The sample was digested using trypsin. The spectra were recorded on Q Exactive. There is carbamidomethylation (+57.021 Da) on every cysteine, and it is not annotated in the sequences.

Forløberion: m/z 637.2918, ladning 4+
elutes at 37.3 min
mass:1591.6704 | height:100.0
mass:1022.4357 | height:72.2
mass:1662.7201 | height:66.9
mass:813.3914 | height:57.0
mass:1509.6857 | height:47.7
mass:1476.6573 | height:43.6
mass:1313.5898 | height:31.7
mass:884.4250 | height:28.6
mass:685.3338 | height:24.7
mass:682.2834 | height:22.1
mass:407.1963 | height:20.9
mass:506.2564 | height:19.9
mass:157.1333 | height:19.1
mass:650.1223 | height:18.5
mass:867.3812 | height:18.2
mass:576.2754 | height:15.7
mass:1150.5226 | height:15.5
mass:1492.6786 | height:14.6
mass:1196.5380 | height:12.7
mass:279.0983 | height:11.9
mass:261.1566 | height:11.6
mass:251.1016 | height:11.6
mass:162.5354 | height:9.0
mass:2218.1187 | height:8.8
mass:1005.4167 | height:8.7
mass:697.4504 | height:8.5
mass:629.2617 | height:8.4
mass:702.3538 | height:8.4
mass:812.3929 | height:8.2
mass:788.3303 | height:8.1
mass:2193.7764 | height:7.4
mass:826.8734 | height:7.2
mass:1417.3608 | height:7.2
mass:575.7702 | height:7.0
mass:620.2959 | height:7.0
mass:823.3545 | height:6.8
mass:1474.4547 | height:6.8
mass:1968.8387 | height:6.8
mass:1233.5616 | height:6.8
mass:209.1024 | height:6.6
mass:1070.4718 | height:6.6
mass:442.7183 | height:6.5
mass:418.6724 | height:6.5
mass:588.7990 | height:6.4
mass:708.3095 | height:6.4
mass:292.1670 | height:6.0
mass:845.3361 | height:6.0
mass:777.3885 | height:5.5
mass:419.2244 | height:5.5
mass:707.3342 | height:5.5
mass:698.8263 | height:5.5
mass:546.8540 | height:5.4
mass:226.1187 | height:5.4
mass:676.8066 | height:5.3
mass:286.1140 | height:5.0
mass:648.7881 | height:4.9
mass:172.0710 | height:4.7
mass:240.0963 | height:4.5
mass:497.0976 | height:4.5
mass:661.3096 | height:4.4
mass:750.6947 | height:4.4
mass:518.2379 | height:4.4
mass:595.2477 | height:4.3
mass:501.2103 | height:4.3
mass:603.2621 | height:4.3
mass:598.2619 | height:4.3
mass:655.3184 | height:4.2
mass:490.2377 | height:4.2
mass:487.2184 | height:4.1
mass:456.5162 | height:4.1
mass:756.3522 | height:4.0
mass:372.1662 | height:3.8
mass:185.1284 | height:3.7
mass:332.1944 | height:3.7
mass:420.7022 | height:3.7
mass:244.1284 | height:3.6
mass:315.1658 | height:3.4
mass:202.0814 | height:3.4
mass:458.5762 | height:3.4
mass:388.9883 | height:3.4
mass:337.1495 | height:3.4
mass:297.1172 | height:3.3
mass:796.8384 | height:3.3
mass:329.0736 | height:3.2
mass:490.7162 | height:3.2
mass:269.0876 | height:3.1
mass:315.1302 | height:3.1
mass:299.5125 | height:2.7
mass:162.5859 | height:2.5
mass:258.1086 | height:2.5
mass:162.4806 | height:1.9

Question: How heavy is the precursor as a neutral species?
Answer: A neutral mass of 2545.138 Da follows from (m/z − 1.00728) × 4.

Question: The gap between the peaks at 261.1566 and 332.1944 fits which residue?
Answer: The gap is 71.0378, which matches alanine (A), residue mass 71.0371.

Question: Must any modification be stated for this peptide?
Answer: No, there is none to report.

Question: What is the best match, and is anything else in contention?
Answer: AIAHYEQAADYYKGEESNSSANK (confidence 99%)

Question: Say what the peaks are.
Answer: y14 (1591.67), y10 (1022.44), y15 (1662.72), b7 (813.39), y13 (1476.66), y12 (1313.59), b8 (884.43), b6 (685.33), b7^2 (407.20), y5 (506.26), a2 (157.13), y16^2 (867.38), y11 (1150.52), internal DY (279.10), y2 (261.16), internal DY-CO (251.10), y10-NH3 (1005.42), y11^2 (575.77), y6 (620.30), y15-NH3^2 (823.35), b11 (1233.56), internal AH (209.10), b10 (1070.47), b8^2 (442.72), internal YK (292.17), y4 (419.22), y7 (707.33), y12-NH3^2 (648.79), internal EQ-H2O (240.10), internal AHYE (501.21), y6-NH3 (603.26), internal AHY (372.17), b2 (185.13), y3 (332.19), y2-NH3 (244.13), y3-NH3 (315.17), internal SN (202.08), internal EQ (258.11)

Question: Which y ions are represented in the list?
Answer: y2, y3, y4, y5, y6, y7, y10, y11, y12, y13, y14, y15 and y16.

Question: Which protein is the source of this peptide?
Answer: Beta-soluble NSF attachment protein-like isoform X1 (LOC113120473, A0A6P6RK83, Carassius auratus), residues 141 to 163; the same sequence is also encoded elsewhere (other genes: 3).